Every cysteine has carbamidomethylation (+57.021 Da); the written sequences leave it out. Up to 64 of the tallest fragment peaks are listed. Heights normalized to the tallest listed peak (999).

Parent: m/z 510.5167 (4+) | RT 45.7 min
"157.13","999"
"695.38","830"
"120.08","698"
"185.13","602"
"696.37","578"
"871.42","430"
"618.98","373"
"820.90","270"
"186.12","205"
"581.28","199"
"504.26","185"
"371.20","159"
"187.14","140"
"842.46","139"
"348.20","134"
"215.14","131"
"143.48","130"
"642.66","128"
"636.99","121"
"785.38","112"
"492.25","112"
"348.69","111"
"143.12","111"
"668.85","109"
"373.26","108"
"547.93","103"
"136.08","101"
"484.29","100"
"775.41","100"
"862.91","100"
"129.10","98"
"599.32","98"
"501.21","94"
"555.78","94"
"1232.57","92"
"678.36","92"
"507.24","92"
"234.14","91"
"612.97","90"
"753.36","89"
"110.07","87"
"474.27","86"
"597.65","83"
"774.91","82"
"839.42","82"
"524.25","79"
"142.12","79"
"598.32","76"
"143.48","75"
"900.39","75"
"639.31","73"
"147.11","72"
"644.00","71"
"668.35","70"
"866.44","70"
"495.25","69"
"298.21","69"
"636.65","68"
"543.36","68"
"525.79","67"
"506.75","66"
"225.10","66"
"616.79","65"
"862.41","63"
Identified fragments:
147.11	y1
234.14	y2
371.20	y3
484.29	y4
695.38	y6
348.20	y6 2+
842.46	y7
495.25	y8 2+
1232.57	y10
616.79	y10 2+
785.38	y13 2+
820.90	y14 2+
871.42	y15 2+
581.28	y15 3+
618.98	y16 3+
642.66	y17 3+
185.13	b2
298.21	b3
525.79	b10 2+
129.10	y1-H2O
678.36	y6-NH3
839.42	y15-CH4SO 2+
862.41	y15-H2O 2+
862.91	y15-NH3 2+
157.13	a2
187.14	internal LT-CO
215.14	internal LT
225.10	internal SH
110.07	imm. H
120.08	imm. F
Peptide call: LALTASHIN[Deamidated]QM[Oxidation]FPNIHSK
Probability: 0.65
Alternatives: LALTASHINQ[Deamidated]M[Oxidation]FPNIHSK (prob. 0.35)
The site of the modification is ambiguous.
Protein's organism: Caenorhabditis elegans

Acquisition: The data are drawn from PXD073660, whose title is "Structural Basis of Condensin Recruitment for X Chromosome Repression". This one is from Caenorhabditis elegans. Digestion: trypsin. Measured on Orbitrap Ascend.